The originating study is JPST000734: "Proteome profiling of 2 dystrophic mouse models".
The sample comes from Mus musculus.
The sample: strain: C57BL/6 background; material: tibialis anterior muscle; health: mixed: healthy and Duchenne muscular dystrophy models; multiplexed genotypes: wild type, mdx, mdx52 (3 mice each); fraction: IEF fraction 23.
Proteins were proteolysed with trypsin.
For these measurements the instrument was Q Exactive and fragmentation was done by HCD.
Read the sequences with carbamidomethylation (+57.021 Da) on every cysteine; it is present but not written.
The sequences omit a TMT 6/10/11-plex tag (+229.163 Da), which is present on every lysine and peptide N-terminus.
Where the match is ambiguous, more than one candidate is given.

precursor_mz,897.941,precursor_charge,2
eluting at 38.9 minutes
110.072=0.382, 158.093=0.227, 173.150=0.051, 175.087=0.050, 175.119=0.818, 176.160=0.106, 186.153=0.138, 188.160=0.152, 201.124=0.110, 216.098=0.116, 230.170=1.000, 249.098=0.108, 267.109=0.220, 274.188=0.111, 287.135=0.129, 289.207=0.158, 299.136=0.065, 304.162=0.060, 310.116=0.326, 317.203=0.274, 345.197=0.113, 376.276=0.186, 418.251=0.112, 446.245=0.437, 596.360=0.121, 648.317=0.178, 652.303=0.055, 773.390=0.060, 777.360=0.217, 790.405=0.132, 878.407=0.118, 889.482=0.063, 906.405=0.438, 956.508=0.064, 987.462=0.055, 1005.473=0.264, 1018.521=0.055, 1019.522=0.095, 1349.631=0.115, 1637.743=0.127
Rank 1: SEW(ox)EEVTNTAVER (prob. 90%)
Modifications: oxidation on W3 | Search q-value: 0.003 | Measured neutral mass: 1793.867 Da
Matched peaks: [(158.093, "y1-NH3"), (175.119, "y1"), (201.124, "int. VT"), (216.098, "int. TN"), (230.170, "cleaved tag"), (287.135, "y2-NH3"), (289.207, "a1"), (304.162, "y2"), (317.203, "b1"), (418.251, "a2"), (446.245, "b2"), (648.317, "b3"), (777.360, "b4"), (790.405, "y7"), (878.407, "a5"), (889.482, "y8"), (906.405, "b5"), (987.462, "b6-H2O"), (1005.473, "b6"), (1018.521, "y9"), (1349.631, "y11")]